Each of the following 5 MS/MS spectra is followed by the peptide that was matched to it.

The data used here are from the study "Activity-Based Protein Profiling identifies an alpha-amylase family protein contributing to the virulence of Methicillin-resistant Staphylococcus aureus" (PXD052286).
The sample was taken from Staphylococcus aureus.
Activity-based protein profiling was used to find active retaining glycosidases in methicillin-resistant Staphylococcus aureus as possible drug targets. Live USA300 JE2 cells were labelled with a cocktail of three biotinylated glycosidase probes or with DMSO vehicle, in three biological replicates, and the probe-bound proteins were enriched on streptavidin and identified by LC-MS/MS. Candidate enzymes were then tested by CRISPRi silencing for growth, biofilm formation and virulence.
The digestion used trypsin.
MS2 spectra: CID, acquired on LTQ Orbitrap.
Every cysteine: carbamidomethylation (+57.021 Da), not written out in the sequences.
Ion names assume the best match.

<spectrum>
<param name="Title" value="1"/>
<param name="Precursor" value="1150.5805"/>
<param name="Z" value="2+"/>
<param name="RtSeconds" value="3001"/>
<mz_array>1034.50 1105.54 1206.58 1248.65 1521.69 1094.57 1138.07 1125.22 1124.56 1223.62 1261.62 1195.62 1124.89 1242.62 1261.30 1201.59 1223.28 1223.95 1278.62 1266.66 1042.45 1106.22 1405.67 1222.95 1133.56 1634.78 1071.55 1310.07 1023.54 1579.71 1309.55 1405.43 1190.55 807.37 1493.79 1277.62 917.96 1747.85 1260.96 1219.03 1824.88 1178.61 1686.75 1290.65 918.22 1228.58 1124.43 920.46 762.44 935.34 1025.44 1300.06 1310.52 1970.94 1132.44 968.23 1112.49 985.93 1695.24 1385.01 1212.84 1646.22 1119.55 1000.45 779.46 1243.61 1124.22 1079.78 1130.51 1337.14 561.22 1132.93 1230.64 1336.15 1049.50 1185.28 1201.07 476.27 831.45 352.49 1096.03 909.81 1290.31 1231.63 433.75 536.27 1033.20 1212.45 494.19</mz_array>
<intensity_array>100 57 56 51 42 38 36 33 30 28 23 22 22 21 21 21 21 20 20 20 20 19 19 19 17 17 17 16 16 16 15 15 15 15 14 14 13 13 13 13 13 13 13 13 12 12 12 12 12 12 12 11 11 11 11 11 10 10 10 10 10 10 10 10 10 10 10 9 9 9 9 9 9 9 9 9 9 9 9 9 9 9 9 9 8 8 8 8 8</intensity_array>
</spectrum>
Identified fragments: [(476.27, "y4"), (807.37, "y7"), (920.46, "y8"), (1034.50, "y9"), (1105.54, "y10"), (1206.58, "y11"), (1277.62, "y12"), (1521.69, "y14"), (1634.78, "y15"), (1747.85, "y16"), (779.46, "b7"), (1023.54, "b9"), (1094.57, "b10"), (1195.62, "b11"), (1266.66, "b12"), (1493.79, "b14"), (1824.88, "b17"), (536.27, "b5-NH3"), (762.44, "b7-NH3"), (1248.65, "b12-H2O"), (1278.62, "y12 iso1")]
Top candidate: NPDILLLDEATANLDSESELK (confidence 99%)
Calculated mass: 2299.1431 Da
Matched intensity: 37%

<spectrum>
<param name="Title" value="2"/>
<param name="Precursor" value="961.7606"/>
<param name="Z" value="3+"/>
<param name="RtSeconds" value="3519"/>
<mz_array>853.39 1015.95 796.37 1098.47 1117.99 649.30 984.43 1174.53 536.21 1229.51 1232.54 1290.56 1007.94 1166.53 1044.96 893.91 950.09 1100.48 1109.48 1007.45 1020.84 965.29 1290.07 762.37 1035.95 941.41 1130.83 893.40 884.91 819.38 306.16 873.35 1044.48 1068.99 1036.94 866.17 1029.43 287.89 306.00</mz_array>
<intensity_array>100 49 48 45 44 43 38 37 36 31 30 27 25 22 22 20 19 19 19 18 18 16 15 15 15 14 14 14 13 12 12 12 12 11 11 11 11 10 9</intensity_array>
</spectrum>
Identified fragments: [(306.16, "y2"), (536.21, "y4"), (649.30, "y5"), (796.37, "y6"), (853.39, "y7"), (984.43, "y8"), (1098.47, "y9"), (1229.51, "y10"), (762.37, "b14 2+"), (893.40, "b16 2+"), (1015.95, "b18 2+"), (1117.99, "b20 2+"), (1174.53, "b21 2+"), (941.41, "b17-H2O 2+"), (1035.95, "b19-NH3 2+"), (1109.48, "b20-NH3 2+"), (893.91, "b16 2+ iso1")]
Top candidate: TDGIHTLILDEADEMMNMGFIDDMR (confidence 90%)
Calculated mass: 2882.2595 Da
Matched intensity: 62%
Taxon: Staphylococcus aureus

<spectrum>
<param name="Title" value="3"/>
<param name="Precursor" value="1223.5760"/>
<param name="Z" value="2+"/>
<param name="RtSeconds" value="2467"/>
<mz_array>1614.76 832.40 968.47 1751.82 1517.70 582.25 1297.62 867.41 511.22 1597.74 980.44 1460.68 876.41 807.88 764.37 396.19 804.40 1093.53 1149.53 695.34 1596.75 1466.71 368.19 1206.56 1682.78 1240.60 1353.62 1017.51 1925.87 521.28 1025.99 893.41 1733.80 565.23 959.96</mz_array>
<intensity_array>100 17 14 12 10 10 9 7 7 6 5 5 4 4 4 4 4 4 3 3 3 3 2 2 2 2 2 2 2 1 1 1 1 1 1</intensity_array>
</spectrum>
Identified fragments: [(521.28, "y4"), (764.37, "y6"), (893.41, "y7"), (980.44, "y8"), (1093.53, "y9"), (1240.60, "y10"), (1297.62, "y11"), (1460.68, "y12"), (1517.70, "y13"), (1614.76, "y14"), (807.88, "y14 2+"), (1751.82, "y15"), (876.41, "y15 2+"), (968.47, "y17 2+"), (1025.99, "y18 2+"), (396.19, "b4"), (511.22, "b5"), (582.25, "b6"), (695.34, "b7"), (832.40, "b8"), (1149.53, "b11"), (1206.56, "b12"), (1353.62, "b13"), (1466.71, "b14"), (1682.78, "b16"), (1925.87, "b18"), (1596.75, "y14-H2O"), (1597.74, "y14-NH3"), (1733.80, "y15-H2O"), (867.41, "y15-H2O 2+"), (959.96, "y17-NH3 2+"), (565.23, "b6-NH3"), (368.19, "a4"), (804.40, "a8")]
Top candidate: (pyro)-QANVDAIHPGYGFLSENEQFAR (confidence 99%)
Calculated mass: 2445.1349 Da
Matched intensity: 99%
Taxon: Staphylococcus aureus

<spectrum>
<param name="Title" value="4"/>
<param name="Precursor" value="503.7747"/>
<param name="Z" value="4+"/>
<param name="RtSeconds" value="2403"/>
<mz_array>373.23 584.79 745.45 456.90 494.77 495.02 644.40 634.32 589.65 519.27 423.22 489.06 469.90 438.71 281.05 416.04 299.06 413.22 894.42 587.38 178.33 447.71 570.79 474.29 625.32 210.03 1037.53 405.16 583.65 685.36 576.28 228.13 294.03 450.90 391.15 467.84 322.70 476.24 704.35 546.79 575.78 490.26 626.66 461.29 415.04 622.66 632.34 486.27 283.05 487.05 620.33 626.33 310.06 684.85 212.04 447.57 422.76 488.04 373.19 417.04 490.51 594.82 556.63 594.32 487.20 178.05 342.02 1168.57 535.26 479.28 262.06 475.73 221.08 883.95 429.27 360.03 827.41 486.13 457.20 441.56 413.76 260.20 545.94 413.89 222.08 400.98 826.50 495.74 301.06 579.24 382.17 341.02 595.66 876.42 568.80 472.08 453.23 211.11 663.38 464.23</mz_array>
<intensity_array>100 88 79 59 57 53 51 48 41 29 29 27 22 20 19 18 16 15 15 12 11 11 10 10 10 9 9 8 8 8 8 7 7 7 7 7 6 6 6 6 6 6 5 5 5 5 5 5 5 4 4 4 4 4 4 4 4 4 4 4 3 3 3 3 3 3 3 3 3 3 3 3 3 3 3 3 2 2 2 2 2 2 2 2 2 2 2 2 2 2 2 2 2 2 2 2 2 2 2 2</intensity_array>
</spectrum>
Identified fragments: [(474.29, "y4"), (587.38, "y5"), (644.40, "y6"), (322.70, "y6 2+"), (745.45, "y7"), (373.23, "y7 2+"), (422.76, "y8 2+"), (595.66, "y16 3+"), (228.13, "b2"), (1037.53, "b9"), (519.27, "b9 2+"), (1168.57, "b10"), (584.79, "b10 2+"), (634.32, "b11 2+"), (684.85, "b12 2+"), (827.41, "b15 2+"), (883.95, "b16 2+"), (826.50, "y8-H2O"), (413.76, "y8-H2O 2+"), (479.28, "y9-H2O 2+"), (594.32, "y11-H2O 2+"), (211.11, "b2-NH3"), (576.28, "b5-NH3"), (575.78, "b10-H2O 2+"), (625.32, "b11-H2O 2+"), (704.35, "b13-H2O 2+"), (594.82, "y11-H2O 2+ iso1")]
Top candidate: VQVEHTITEMVTGIDIVK (confidence 99%)
Calculated mass: 2011.0660 Da
Matched intensity: 44%
Taxon: Staphylococcus aureus

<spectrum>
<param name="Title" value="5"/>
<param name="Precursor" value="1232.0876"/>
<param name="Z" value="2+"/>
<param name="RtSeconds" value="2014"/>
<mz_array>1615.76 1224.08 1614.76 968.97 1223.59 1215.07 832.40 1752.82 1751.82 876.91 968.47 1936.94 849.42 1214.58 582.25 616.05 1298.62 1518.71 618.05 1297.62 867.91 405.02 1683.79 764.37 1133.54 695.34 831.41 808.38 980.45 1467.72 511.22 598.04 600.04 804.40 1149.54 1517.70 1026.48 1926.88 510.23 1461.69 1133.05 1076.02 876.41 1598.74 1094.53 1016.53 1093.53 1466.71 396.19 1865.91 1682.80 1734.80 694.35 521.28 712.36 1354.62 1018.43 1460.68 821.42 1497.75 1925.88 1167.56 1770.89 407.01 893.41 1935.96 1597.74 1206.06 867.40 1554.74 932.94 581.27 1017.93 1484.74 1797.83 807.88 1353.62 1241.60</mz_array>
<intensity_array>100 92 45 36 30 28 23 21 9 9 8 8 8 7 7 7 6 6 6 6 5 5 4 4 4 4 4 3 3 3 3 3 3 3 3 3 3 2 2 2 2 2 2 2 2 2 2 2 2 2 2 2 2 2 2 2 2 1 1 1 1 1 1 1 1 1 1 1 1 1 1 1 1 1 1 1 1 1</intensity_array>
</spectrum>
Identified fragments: [(521.28, "y4"), (764.37, "y6"), (893.41, "y7"), (980.45, "y8"), (1093.53, "y9"), (1297.62, "y11"), (1460.68, "y12"), (1517.70, "y13"), (1614.76, "y14"), (807.88, "y14 2+"), (1751.82, "y15"), (876.41, "y15 2+"), (968.47, "y17 2+"), (712.36, "b7"), (849.42, "b8"), (1223.59, "b12"), (1597.74, "y14-NH3"), (1734.80, "y15-NH3"), (867.40, "y15-H2O 2+"), (396.19, "b4-NH3"), (510.23, "b5-H2O"), (511.22, "b5-NH3"), (581.27, "b6-H2O"), (582.25, "b6-NH3"), (694.35, "b7-H2O"), (695.34, "b7-NH3"), (831.41, "b8-H2O"), (832.40, "b8-NH3"), (1149.54, "b11-NH3"), (1353.62, "b13-NH3"), (1466.71, "b14-NH3"), (1682.80, "b16-NH3"), (1925.88, "b18-NH3"), (821.42, "a8"), (1298.62, "y11 iso1"), (1354.62, "b13-NH3 iso1"), (1461.69, "y12 iso1"), (1467.72, "b14-NH3 iso1"), (1598.74, "y14-NH3 iso1"), (1926.88, "b18-NH3 iso1")]
Top candidate: QANVDAIHPGYGFLSENEQFAR (confidence 99%)
Calculated mass: 2462.1615 Da
Matched intensity: 35%
Taxon: Staphylococcus aureus